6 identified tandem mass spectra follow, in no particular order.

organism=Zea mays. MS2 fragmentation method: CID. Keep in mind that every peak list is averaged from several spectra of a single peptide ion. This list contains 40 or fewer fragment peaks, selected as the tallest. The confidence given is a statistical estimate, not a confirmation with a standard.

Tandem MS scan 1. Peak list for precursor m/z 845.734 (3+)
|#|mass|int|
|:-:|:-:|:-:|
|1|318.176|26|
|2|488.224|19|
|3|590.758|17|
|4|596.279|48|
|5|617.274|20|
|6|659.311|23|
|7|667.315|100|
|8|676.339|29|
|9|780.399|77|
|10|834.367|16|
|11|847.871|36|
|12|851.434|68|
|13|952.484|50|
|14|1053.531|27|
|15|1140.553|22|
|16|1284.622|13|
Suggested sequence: FAVMNLDSSQSAGSSTTAIASTSSSK (90%)
Modifications: none
Molecular formula: C103H171N29O43S
Matched intensity: 82%
Fragment ions:
318.176	b3
596.279	y6
659.311	b6-17
667.315	y7
676.339	b6
780.399	y8
851.434	y9
952.484	y10
1053.531	y11
1140.553	y12
1284.622	y14

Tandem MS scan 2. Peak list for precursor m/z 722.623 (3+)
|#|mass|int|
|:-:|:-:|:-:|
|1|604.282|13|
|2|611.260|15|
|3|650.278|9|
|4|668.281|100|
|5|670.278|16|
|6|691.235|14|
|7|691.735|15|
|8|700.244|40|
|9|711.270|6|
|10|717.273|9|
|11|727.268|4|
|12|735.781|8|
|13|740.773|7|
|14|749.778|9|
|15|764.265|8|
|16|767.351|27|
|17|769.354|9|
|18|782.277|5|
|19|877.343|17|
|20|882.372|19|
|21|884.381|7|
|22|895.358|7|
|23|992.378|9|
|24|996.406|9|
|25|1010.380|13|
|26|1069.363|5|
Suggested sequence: ESNPHC(+57.02)GIDC(+57.02)NDVGTTDM(+15.99)K (90%)
Modifications: carbamidomethylation on C6, carbamidomethylation on C10 and oxidation on M18
Molecular formula: C83H132N26O36S3
Matched intensity: 84%
Fragment ions:
604.282	y6-64
611.260	y5
650.278	y6-18
668.281	y6
691.235	b12-18(2+)
691.735	b12-17(2+)
700.244	b12(2+)
740.773	b13-18(2+)
749.778	b13(2+)
764.265	b7-18
767.351	y7
782.277	b7
877.343	b8-18
882.372	y8
895.358	b8
992.378	b9-18
996.406	y9
1010.380	b9

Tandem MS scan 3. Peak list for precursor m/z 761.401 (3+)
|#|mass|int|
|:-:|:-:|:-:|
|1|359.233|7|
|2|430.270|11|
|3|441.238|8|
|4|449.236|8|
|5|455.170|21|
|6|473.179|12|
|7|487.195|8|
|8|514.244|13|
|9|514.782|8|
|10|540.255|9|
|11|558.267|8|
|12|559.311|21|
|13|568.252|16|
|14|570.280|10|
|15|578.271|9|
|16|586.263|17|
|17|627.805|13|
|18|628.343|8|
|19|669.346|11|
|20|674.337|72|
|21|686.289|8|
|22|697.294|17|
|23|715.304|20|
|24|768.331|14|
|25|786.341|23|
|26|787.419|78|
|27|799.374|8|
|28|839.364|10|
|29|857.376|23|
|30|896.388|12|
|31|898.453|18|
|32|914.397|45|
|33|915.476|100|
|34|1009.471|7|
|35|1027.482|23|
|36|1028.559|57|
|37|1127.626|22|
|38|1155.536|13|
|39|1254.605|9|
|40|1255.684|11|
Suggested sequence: EVEDLEAAGIQVIQIDEAALR (99%)
Modifications: none
Molecular formula: C98H164N26O36
Matched intensity: 89%
Fragment ions:
359.233	y3
430.270	y4
449.236	y8-18(2+)
455.170	b4-18
473.179	b4
487.195	internal-EDLE
514.782	y9(2+)
558.267	a5
559.311	y5
568.252	b5-18
586.263	b5
628.343	y11(2+)
674.337	y6
697.294	b6-18
715.304	b6
768.331	b7-18
786.341	b7
787.419	y7
839.364	b8-18
857.376	b8
896.388	b9-18
898.453	y8-17
914.397	b9
915.476	y8
1009.471	b10-18
1027.482	b10
1028.559	y9
1127.626	y10
1155.536	b11
1254.605	b12
1255.684	y11

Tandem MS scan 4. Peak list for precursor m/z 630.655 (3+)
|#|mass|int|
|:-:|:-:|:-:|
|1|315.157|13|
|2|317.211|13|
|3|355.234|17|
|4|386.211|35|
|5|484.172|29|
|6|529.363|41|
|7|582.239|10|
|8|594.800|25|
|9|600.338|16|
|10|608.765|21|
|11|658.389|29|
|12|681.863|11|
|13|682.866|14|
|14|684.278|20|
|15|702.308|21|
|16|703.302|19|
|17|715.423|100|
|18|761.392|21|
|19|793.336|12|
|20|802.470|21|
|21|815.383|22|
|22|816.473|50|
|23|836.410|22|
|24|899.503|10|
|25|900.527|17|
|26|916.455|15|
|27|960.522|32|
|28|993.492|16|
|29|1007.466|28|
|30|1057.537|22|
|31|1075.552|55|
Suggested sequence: EGEWLSLN(+0.98)GSTGEVILGK (90%)
Modifications: deamidation on N8
Molecular formula: C83H132N20O30
Matched intensity: 58%
Fragment ions:
317.211	y3
484.172	b4-18
529.363	y5
658.389	y6
684.278	b6-18
702.308	b6
703.302	b6 13C
715.423	y7
815.383	b7
816.473	y8
960.522	y10
1057.537	y11-18
1075.552	y11

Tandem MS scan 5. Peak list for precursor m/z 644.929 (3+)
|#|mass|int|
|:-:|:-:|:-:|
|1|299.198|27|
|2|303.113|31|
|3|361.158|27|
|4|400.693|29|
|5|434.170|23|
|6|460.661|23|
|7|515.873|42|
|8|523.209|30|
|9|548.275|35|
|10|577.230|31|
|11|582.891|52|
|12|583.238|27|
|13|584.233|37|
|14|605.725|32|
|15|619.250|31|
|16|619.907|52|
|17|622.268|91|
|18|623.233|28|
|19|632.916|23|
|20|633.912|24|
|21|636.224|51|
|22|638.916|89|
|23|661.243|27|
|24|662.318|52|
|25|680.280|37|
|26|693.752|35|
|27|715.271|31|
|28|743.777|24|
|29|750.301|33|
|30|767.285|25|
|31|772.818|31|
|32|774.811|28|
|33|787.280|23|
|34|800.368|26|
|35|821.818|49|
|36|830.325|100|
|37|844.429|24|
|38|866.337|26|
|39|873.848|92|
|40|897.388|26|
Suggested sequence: GESN(+0.98)WDHFC(+57.02)HNFPER (85%)
Modifications: deamidation on N4 and carbamidomethylation on C9
Molecular formula: C84H109N25O27S
Matched intensity: 42%
From protein: 4-hydroxy-7-methoxy-3-oxo-3,4-dihydro-2H-1,4-benzoxazin-2-yl glucoside beta-D-glucosidase 2, chloroplastic (GLU2, Q41761)
Taxon: Zea mays
Fragment ions:
548.275	y4
582.891	y13(3+)
622.268	y9(2+)
636.224	b10(2+)
638.916	precursor-18(3+)
662.318	y5
772.818	y11(2+)
821.818	y12-17(2+)
830.325	y12(2+)
873.848	y13(2+)

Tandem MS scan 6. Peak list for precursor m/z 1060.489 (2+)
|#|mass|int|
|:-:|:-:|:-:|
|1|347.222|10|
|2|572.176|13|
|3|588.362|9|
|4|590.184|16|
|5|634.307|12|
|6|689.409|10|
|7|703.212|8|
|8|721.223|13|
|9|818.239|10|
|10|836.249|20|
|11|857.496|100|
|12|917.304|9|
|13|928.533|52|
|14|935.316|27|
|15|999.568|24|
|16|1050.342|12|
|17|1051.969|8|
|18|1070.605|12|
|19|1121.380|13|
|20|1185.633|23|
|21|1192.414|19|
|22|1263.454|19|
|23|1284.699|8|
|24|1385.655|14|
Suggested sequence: EDDTEMDVDAAAPATQISIK (99%)
Modifications: none
Molecular formula: C87H142N22O37S
Matched intensity: 95%
Fragment ions:
347.222	y3
572.176	b5-18
588.362	y5
590.184	b5
689.409	y6
703.212	b6-18
721.223	b6
818.239	b7-18
836.249	b7
857.496	y8
917.304	b8-18
928.533	y9
935.316	b8
999.568	y10
1050.342	b9
1051.969	precursor-17(2+)
1070.605	y11
1121.380	b10
1185.633	y12
1192.414	b11
1263.454	b12
1284.699	y13